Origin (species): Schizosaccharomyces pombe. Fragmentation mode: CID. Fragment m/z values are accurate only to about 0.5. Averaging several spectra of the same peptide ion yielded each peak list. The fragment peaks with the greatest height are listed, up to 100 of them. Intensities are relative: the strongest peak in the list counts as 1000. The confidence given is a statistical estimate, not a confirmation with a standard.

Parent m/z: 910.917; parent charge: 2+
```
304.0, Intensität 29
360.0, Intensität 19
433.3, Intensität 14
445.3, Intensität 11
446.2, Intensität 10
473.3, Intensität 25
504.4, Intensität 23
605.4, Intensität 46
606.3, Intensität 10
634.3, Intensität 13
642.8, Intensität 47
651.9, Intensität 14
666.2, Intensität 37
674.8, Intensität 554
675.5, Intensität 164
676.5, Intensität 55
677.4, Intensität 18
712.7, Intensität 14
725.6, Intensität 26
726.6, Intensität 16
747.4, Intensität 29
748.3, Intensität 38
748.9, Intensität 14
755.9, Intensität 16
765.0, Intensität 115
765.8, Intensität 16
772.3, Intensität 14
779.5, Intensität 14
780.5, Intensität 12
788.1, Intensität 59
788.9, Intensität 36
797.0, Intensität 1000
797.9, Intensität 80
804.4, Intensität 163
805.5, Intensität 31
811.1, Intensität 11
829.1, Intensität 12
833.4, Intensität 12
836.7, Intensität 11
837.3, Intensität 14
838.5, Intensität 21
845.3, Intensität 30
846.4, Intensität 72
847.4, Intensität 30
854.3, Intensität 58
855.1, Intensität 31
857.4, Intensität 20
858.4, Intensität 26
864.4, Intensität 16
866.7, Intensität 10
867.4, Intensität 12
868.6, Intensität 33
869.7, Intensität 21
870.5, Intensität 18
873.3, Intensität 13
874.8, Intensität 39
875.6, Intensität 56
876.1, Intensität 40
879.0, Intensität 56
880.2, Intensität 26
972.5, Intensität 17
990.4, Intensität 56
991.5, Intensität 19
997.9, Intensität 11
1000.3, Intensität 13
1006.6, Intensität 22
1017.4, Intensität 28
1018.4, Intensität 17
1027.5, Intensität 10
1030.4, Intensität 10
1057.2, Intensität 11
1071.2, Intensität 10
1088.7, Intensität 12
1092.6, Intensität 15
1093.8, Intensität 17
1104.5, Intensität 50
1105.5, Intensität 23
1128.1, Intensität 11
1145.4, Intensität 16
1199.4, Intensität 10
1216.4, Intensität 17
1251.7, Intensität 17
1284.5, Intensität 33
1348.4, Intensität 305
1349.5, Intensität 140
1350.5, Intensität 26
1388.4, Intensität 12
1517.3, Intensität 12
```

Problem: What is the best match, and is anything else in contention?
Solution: IDPFPM(ox)NWGAATAEER (confidence 0.99)

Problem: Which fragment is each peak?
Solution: 304.0 is y2, 504.4 is y4, 605.4 is y5, 747.4 is y7, 804.4 is y8, 990.4 is y9, 1104.5 is y10, 1348.4 is y12, 674.8 is y12++, 748.3 is y13++, 797.0 is y14++, 854.3 is y15++, 473.3 is b4, 1017.4 is b8, 606.3 is y5 M+1, 805.5 is y8 M+1, 991.5 is y9 M+1, 1018.4 is b8 M+1, 1105.5 is y10 M+1, 1349.5 is y12 M+1

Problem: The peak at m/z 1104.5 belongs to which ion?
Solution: That peak, m/z 1104.5, is y10: the last 10 residues (NWGAATAEER), charge 1+.